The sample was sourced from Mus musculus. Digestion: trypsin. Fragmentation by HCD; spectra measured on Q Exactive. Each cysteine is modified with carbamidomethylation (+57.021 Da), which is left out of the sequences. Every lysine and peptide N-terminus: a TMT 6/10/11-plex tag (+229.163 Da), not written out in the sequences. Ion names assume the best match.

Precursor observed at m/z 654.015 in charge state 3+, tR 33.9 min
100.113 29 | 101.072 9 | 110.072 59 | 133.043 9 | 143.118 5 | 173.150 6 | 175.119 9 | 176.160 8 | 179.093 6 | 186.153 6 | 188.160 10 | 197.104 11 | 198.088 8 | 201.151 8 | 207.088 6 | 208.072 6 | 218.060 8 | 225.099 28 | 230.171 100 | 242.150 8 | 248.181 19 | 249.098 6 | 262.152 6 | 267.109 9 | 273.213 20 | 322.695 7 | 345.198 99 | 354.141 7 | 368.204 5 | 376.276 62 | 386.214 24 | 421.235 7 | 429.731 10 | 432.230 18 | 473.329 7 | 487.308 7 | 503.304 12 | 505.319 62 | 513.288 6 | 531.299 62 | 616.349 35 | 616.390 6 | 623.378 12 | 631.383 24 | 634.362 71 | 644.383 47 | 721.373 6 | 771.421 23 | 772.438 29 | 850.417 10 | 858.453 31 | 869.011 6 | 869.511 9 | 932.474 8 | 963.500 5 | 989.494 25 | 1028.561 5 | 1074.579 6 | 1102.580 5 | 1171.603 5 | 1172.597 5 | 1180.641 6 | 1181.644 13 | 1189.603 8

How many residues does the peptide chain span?
Its length is 13 residues.

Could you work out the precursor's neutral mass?
The value is 1959.023 Da, the product of (m/z − 1.00728) and 3.

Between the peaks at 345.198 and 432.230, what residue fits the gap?
The gap is 87.032, which matches serine (S), residue mass 87.032.

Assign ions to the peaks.
376.28 (y1 +K), 505.32 (y2 +E), 634.36 (y3 +E), 771.42 (y4 +H), 386.21 (y4++), 858.45 (y5 +S), 429.73 (y5++), 1028.56 (y7 +GI), 345.20 (b1 +N[Deamidated]), 432.23 (b2 +S), 531.30 (b3 +V), 644.38 (b4 +L), 772.44 (b5 +Q), 932.47 (b6 +C), 989.49 (b7 +G), 1102.58 (b8 +I), 1189.60 (b9 +S), 487.31 (y2-H2O), 616.35 (y3-H2O), 513.29 (b3-H2O), 1171.60 (b9-H2O), 503.30 (a3), 616.39 (a4), 1074.58 (a8), 197.10 (SH-CO internal), 207.09 (SH-H2O internal), 218.06 (CG internal), 225.10 (SH internal), 242.15 (LQ internal), 249.10 (HE-H2O internal), 267.11 (HE internal), 354.14 (SHE internal), 101.07 (imm Q), 110.07 (imm H), 133.04 (imm C(cam)), 230.17 (tag ion), 1172.60 (b9-H2O M+1)

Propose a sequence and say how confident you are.
N[Deamidated]SVLQCGISHEEK [0.99]